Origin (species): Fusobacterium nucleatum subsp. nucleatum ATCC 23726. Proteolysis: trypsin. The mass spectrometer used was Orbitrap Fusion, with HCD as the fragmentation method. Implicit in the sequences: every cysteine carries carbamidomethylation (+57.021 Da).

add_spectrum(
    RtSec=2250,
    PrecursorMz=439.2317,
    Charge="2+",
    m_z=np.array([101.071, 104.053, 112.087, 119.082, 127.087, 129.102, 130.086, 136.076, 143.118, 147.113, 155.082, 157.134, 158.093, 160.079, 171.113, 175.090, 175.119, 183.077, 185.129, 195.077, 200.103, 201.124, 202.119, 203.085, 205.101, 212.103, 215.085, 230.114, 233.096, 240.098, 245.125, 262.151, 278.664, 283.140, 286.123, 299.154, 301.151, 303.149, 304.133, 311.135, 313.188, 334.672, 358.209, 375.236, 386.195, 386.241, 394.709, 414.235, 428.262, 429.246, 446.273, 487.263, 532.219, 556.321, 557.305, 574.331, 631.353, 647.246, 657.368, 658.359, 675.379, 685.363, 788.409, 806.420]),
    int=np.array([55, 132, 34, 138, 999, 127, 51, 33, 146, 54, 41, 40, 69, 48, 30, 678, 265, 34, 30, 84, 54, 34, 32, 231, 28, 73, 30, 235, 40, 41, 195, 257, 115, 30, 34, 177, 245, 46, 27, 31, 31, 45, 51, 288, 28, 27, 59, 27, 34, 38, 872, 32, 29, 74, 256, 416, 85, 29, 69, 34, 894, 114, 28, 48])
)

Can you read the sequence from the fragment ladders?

The precursor is at m/z 439.2317, its charge is 2+, and its neutral mass is 876.449 Da.

y fragments, read from the C-terminus, starting with one water and one proton (19.018):
y1 175.119: +156.101 = R
y2 262.151: +87.032 = S
y3 375.236: +113.085 = L/I
y4 446.273: +71.037 = A
y5 574.331: +128.058 = Q
y6 675.379: +101.048 = T
y7 806.420: +131.041 = M
Remainder from the last y ion to MH+: 71.04 = A

Take a proton (1.007) as the start and read the b series from the N-terminus:
b2 203.085: +202.078 = a gap (could be A + M, or D + S, or T + T, in either order)
b3 304.133: +101.048 = T

The matched peptide reads AMTQAISR and has a calculated mass of 876.449 Da. The masses do not tell L from I, so that choice is not read from the ladders.

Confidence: 99%
Peaks accounted for: y1 175.119 | y2 262.151 | y3 375.236 | y4 446.273 | y5 574.331 | y6 675.379 | y7 806.420 | b2 203.085 | b3 304.133 | y1-NH3 158.093 | y2-NH3 245.125 | y3-NH3 358.209 | y4-H2O 428.262 | y4-NH3 429.246 | y5-H2O 556.321 | y5-NH3 557.305 | y5-H2O²⁺ 278.664 | y6-H2O 657.368 | y6-NH3 658.359 | y7-H2O 788.409 | y7-H2O²⁺ 394.709 | b3-H2O 286.123 | a2 175.090 | int AI-CO 157.134 | int AI 185.129 | int QA 200.103 | int IS 201.124 | int TQ-CO 202.119 | int MT-CO 205.101 | int TQ-H2O 212.103 | int MT-H2O 215.085 | int TQ 230.114 | int MT 233.096 | int TQA-H2O 283.140 | int TQA 301.151 | int QAI 313.188 | int TQAI 414.235 | immonium Q 101.071 | immonium M 104.053 | immonium R-NH3 112.087